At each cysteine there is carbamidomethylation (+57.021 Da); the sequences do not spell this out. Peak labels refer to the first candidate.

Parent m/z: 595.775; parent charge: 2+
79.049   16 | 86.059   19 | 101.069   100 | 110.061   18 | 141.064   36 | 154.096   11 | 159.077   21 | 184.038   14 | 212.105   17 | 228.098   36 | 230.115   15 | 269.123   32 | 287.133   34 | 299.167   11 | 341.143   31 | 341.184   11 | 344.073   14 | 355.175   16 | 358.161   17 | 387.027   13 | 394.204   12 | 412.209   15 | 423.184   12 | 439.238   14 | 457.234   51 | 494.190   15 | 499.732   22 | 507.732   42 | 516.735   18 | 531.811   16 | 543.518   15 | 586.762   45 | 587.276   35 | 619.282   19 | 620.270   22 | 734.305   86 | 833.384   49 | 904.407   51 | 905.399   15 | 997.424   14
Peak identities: 619.282 -> y4, 734.305 -> y5 +D, 833.384 -> y6 +V, 904.407 -> y7 +A, 516.735 -> y8²⁺ +Q, 159.077 -> b2 +GT, 287.133 -> b3 +Q, 457.234 -> b5 +AV, 507.732 -> y8-H2O²⁺, 141.064 -> b2-H2O, 269.123 -> b3-H2O, 341.143 -> b4-NH3, 439.238 -> b5-H2O, 586.762 -> precursor-H2O²⁺, 299.167 -> QAV internal, 101.069 -> immonium Q
Best match: GTQAVDWEER
Certainty: 99%
Monoisotopic mass: 1189.5364 Da
Bonds covered: 5 of 9
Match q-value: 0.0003
Neutral mass: 1189.535 Da
Order not shown by the fragments: G1-T2, W7-R10

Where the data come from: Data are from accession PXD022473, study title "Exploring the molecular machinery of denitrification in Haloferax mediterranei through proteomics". Species sampled: Haloferax mediterranei ATCC 33500. The sample: strain: R-4 (ATCC 33500); material: membrane fraction (detergent micelles); genotype: wild type; treatment: anaerobic with 50 mM nitrate (denitrifying); time: 6 days anaerobic incubation; medium: 20% salt water with 0.5% yeast extract; extract: Triton X-100 solubilised membrane proteins; method: reversed-phase peptide LC, positive ESI QTOF, Auto MS/MS. The proteins underwent trypsin digestion. Fragment ions were generated by CID.